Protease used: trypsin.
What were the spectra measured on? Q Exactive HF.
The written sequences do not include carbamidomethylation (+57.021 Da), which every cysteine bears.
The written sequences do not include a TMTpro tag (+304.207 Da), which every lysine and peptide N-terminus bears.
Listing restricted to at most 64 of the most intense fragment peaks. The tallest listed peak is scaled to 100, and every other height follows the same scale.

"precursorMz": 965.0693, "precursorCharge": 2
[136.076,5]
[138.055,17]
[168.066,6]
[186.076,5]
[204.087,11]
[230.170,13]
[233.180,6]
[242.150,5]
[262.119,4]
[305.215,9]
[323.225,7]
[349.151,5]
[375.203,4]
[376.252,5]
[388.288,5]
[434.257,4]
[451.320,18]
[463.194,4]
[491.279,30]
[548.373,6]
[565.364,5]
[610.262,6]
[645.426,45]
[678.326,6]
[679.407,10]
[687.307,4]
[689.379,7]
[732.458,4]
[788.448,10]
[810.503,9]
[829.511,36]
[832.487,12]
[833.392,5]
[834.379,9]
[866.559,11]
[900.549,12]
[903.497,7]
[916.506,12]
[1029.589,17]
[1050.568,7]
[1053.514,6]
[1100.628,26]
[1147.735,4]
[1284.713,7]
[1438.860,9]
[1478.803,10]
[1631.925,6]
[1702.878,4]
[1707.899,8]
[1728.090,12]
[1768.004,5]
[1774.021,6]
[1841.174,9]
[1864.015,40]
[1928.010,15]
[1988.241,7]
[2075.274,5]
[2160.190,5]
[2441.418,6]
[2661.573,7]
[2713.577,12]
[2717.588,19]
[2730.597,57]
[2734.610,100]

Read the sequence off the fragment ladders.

The precursor ion at m/z 965.0693 carries charge 2+, so its neutral mass is 1928.124 Da.

y ladder, starting at 19.018 for water plus a proton, read from the C-terminus:
y1 451.320: +432.302 = K(+304.21)
y2 548.373: +97.053 = P
y3 645.426: +97.053 = P
y4 732.458: +87.032 = S
y5 829.511: +97.053 = P
y6 900.549: +71.038 = A
y(n) 1438.860: +538.311 = a stretch that the mass alone does not identify
Intact peptide (MH+) less the final y ion: 490.27 = possibly W, or A + D, or E + G, after taking off the terminal +304.21

b series, read from the N-terminus, beginning at a proton (1.007):
b1 376.252: +375.245 = A with the terminal +304.21
b2 491.279: +115.027 = D
b4 689.379: +198.100 = possibly P + T
b5 788.448: +99.069 = V
b6 916.506: +128.058 = Q
b7 1029.589: +113.083 = L/I
b8 1100.628: +71.039 = A
b10 1284.713: +184.085 = possibly P + S
Mass difference, last b ion to MH+ minus H2O: 626.41 = a stretch that the mass alone does not identify

Partial sequence: AD{198.100}VQLAPSPPK. Leu and Ile weigh the same, so both are written L.

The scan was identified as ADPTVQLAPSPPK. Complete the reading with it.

- PT: calculated 198.100, observed 198.100
The peptide's calculated mass is 1928.123 Da.

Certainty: almost certain
Matched peaks:
305.215 cleaved tag
376.252 b1
451.320 y1
491.279 b2
548.373 y2
645.426 y3
689.379 b4
732.458 y4
788.448 b5
829.511 y5
900.549 y6
916.506 b6
1029.589 b7
1100.628 b8
1284.713 b10
1438.860 y11